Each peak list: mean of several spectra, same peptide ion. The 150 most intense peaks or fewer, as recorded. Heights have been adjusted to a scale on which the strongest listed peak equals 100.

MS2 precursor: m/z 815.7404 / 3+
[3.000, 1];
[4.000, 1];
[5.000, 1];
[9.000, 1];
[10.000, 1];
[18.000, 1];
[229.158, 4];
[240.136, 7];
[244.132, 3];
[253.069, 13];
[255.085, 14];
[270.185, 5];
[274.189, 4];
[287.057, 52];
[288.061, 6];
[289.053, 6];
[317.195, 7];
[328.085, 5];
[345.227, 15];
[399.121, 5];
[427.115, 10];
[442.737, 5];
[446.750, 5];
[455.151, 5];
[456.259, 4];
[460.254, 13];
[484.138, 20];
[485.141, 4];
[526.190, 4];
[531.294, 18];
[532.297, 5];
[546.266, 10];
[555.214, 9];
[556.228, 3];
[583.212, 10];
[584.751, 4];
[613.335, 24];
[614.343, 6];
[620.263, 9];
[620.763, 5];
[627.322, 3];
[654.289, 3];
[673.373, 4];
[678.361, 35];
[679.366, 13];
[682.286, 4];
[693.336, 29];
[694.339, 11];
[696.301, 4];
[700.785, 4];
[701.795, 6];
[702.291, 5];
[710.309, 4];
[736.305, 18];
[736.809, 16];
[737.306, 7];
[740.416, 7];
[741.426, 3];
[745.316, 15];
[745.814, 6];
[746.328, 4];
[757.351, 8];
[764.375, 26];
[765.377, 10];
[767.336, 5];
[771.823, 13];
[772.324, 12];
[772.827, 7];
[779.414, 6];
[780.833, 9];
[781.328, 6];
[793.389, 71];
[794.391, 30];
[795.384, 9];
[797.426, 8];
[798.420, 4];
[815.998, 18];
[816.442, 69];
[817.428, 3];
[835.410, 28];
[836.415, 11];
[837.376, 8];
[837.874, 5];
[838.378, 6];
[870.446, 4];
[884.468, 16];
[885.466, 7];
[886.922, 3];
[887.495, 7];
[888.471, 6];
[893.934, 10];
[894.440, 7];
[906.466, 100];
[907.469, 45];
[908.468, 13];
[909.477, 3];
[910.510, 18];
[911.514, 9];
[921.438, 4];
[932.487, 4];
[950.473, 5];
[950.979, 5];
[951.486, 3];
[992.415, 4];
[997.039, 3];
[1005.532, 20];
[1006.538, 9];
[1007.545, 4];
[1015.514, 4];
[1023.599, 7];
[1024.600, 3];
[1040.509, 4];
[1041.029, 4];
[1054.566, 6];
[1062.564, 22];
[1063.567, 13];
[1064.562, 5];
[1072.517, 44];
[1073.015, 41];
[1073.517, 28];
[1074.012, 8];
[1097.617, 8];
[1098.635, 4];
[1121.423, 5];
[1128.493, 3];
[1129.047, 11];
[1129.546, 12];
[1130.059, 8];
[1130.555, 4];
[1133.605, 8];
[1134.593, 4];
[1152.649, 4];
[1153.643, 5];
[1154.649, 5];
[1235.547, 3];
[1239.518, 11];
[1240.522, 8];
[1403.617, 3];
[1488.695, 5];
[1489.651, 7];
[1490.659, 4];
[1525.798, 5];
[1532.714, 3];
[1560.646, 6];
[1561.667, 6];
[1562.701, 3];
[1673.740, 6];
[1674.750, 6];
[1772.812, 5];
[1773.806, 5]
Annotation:
546.266	y5
613.335	b5
797.426	b7
910.510	b8
1023.599	b9
1152.649	b10
893.934	b15++
950.473	b16++
1072.517	b18++
1129.047	b19++
693.336	b6-NH3
779.414	b7-H2O
446.750	b8-H2O++
1134.593	b10-H2O
614.343	b5 13C
694.339	b6-NH3 13C
798.420	b7 13C
894.440	b15++ 13C
911.514	b8 13C
950.979	b16++ 13C
951.486	b16++ 13C2
1024.600	b9 13C
1073.015	b18++ 13C
1073.517	b18++ 13C2
1074.012	b18++ 13C3
1129.546	b19++ 13C
1130.059	b19++ 13C2
1130.555	b19++ 13C3
1153.643	b10 13C
1154.649	b10 13C2
Leading candidate: RVEIDPSLLEDDKEM[Oxidation]LEDLVA - 90%
Formula: C104H173N25O40S
Calculated mass: 2444.1992 Da
Explained intensity: 22%
Protein match: Nucleoid-associated protein YbaB (ybaB, P0A8B5)
Protein positions: 54-74
Species: Escherichia coli
Stretches of unproven order: R1-D5, P6-S7, D11-M15, E17-D18, V20-A21

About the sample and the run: The sample was prepared from Escherichia coli. Fragmented using HCD.